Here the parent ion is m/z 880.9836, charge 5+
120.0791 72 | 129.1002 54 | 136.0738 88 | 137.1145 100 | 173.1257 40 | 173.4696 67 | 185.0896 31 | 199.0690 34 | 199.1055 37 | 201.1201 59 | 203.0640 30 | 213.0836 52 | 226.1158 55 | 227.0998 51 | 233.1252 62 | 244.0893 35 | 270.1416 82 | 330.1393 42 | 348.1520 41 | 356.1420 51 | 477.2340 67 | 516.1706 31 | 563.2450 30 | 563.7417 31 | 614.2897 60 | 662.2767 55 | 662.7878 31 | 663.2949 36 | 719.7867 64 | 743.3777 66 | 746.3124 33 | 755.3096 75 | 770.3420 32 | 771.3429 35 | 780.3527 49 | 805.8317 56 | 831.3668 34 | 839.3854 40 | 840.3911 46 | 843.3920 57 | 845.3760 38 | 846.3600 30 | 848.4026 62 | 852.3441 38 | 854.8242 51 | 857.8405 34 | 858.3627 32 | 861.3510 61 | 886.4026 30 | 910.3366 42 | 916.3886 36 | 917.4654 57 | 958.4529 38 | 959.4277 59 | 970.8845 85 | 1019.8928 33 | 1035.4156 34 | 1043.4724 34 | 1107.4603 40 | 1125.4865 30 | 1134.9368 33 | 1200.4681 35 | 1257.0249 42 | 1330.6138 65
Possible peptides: no peptide assigned
Precursor neutral mass: 4399.882 Da

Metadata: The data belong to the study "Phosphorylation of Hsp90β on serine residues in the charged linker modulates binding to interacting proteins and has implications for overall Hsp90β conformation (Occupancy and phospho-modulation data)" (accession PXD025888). Organism(s): Homo sapiens. MS/MS acquired on Orbitrap Fusion.